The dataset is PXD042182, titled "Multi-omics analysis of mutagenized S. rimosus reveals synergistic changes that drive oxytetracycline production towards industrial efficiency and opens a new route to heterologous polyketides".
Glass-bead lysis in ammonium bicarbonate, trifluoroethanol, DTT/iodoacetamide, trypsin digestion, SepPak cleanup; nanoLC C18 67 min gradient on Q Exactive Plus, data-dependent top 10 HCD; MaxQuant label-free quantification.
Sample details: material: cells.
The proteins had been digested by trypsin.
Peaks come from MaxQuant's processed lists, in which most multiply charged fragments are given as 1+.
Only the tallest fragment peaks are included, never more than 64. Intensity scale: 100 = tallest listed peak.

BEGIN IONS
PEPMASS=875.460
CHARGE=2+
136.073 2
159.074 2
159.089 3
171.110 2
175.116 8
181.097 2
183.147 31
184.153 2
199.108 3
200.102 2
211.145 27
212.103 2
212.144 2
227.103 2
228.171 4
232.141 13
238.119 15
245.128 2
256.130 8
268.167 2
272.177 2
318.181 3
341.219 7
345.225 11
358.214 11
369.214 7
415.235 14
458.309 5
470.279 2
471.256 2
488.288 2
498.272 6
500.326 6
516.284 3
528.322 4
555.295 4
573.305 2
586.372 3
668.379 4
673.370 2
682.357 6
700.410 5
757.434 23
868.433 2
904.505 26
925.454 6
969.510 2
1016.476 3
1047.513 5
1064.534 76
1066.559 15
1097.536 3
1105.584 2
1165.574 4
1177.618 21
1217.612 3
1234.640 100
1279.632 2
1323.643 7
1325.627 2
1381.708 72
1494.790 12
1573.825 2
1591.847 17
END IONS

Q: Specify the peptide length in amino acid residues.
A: The peptide has 16 residues.

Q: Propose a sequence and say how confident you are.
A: GTPLFGIC[Carbamidomethyl]FGNQILGR [99%]

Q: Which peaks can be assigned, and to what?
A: 159.074: b2, 181.097: TP-18 internal, 199.108: TP internal, 211.145: PL internal, 232.141: y2, 238.119: b3-18, 256.130: b3, 318.181: LFG internal, 341.219: a4, 345.225: y3, 358.214: PLF internal, 369.214: b4, 415.235: PLFG internal, 458.309: y4, 488.288: a5, 498.272: b5-18, 516.284: b5, 528.322: PLFGI internal, 555.295: b6-18, 573.305: b6, 586.372: y5, 668.379: b7-18, 700.410: y6, 757.434: y7, 904.505: y8, 1047.513: y9-17, 1064.534: y9, 1177.618: y10, 1217.612: y11-17, 1234.640: y11, 1381.708: y12, 1494.790: y13, 1591.847: y14